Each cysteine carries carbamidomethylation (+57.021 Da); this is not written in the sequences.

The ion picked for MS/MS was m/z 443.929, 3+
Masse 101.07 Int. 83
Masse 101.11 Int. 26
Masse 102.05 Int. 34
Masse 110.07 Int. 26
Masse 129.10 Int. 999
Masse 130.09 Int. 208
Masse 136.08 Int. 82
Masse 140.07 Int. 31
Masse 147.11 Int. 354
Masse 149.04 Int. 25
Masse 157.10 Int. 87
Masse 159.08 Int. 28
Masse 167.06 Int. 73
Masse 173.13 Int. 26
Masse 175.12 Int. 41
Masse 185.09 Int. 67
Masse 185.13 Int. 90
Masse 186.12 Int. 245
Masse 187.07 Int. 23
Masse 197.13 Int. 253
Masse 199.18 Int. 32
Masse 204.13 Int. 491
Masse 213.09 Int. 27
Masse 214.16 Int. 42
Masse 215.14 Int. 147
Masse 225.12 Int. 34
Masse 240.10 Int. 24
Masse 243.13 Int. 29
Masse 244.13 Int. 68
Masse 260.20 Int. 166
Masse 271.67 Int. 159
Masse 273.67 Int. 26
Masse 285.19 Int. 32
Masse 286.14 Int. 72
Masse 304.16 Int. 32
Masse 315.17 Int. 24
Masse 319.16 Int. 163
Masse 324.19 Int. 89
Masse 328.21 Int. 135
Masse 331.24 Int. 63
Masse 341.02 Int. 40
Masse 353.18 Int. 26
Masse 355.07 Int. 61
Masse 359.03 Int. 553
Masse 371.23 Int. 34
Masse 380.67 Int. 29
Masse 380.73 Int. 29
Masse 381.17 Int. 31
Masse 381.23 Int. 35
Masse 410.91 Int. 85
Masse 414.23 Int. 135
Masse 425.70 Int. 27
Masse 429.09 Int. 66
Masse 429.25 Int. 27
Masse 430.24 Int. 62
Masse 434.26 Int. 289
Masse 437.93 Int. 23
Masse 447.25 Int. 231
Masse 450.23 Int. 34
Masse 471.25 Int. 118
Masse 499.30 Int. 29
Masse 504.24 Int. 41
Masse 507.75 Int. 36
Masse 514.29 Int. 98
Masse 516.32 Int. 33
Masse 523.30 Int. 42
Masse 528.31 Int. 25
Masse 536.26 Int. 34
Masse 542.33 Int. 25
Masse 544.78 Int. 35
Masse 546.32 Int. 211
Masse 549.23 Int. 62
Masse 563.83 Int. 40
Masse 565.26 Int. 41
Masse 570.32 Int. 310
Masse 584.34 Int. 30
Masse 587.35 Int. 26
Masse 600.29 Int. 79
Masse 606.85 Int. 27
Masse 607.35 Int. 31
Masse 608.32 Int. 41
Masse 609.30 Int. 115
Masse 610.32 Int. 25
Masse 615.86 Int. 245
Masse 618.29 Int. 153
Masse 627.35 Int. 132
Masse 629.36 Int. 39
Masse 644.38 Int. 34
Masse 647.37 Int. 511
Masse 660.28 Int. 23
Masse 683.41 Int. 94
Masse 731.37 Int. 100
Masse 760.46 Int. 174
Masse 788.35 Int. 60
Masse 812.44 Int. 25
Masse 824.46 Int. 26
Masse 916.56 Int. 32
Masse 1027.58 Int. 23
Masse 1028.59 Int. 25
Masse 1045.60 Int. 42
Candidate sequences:
- VGKEGVITVKDGK (confidence 99%)
Modified residues: none | Formula: C58H104N16O19 | Protein: Heat shock protein 60 (100114031, A0A7M7G1E7) | Protein positions: 190-202 | Protein's organism: Nasonia vitripennis
Ion assignments: 101.11: Imm-K | 102.05: Imm-E | 129.10: a2 | 130.09: y1-NH3 | 147.11: y1 | 157.10: b2 | 159.08: internal EG-CO | 186.12: y2-H2O | 187.07: internal EG | 197.13: internal IT-H2O | 204.13: y2 | 215.14: internal IT | 244.13: internal KD | 273.67: y5^2 | 285.19: b3 | 286.14: internal EGV | 315.17: internal GKE | 319.16: y3 | 324.19: y6^2 | 371.23: internal GVIT | 380.73: y7^2 | 410.91: y12^3 | 414.23: b4 | 429.25: y4-H2O | 430.24: y4-NH3 | 437.93: p-H2O^3 | 447.25: y4 | 471.25: b5 | 514.29: y10-H2O^2 | 523.30: y10^2 | 528.31: y5-H2O | 542.33: a6 | 546.32: y5 | 563.83: b11^2 | 570.32: b6 | 587.35: y11^2 | 606.85: y12-H2O^2 | 607.35: y12-NH3^2 | 615.86: y12^2 | 629.36: y6-H2O | 647.37: y6 | 683.41: b7 | 760.46: y7 | 916.56: y9 | 1027.58: y10-H2O | 1028.59: y10-H2O iso1 | 1045.60: y10

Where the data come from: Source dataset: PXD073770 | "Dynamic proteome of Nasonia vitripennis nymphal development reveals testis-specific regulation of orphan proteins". Species: Nasonia vitripennis. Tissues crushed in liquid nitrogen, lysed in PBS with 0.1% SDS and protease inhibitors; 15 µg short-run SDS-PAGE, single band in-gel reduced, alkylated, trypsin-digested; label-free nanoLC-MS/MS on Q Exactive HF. The proteins underwent trypsin digestion. MS/MS acquired on Q Exactive HF.